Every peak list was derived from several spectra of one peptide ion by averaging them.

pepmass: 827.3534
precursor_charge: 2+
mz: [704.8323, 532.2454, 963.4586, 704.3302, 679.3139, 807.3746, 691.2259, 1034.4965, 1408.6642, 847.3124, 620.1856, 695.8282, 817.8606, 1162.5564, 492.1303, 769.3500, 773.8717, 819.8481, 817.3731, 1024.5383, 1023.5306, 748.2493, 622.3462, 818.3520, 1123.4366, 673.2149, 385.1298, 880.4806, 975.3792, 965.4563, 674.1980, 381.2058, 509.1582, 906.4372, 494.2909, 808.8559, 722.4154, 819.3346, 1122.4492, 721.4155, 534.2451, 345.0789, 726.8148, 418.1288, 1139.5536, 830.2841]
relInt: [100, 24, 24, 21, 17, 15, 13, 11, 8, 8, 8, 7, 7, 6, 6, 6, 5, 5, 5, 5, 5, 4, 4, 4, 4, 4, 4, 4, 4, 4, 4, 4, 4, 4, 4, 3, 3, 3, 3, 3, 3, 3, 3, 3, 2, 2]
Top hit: DSC[+57.0215]EQAGVQFPAGC[+57.0215]K, 0.99
PTMs: carbamidomethylation on C3 and carbamidomethylation on C14 | Theoretical neutral mass: 1652.6923 Da | Intensity explained: 43% | Bonds covered: 7 of 14 | Stretches of unproven order: D1-E4, P11-K15
Peak annotations: 345.08 b3-H2O; 418.13 C[+57.0215]EQ internal; 492.13 b4; 532.25 y5; 620.19 b5; 673.21 b6-H2O; 674.20 b6-NH3; 679.31 y6; 691.23 b6; 748.25 b7; 807.37 y7; 818.35 prec-H2O^2; 830.28 b8-NH3; 847.31 b8; 906.44 y8; 963.46 y9; 975.38 b9; 1034.50 y10; 1122.45 b10; 1123.44 b10 13C; 1162.56 y11

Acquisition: Sample: Zea mays. How were the ions fragmented? By CID.